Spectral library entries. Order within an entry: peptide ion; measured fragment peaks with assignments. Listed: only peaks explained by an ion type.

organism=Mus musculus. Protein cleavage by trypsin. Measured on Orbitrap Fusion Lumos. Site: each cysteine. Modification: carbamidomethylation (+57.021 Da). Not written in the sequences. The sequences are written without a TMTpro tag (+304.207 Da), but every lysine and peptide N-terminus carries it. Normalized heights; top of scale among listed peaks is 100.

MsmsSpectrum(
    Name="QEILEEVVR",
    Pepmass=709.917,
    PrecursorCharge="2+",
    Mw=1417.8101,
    mass_to_charge=np.array([101.0712, 102.0552, 158.0931, 175.1197, 257.1611, 305.2137, 372.1801, 373.2572, 433.2748, 502.3023, 562.3162, 631.3438, 675.4027, 744.4276, 788.4873, 857.5119, 917.5241, 986.5522, 1046.5743]),
    rel=np.array([11.4, 16.9, 15.0, 100.0, 16.9, 12.3, 12.0, 36.9, 20.6, 55.0, 47.2, 12.5, 64.0, 18.5, 33.1, 49.1, 29.2, 26.0, 40.5]),
    assignment=["Imm-Q", "Imm-E", "y1-17", "y1", "y2-17", "cleaved tag", "int(LEE)", "y3", "b1", "y4", "b2", "y5", "b3", "y6", "b4", "y7", "b5", "y8", "b6"]
)
Certainty: very strong, 99%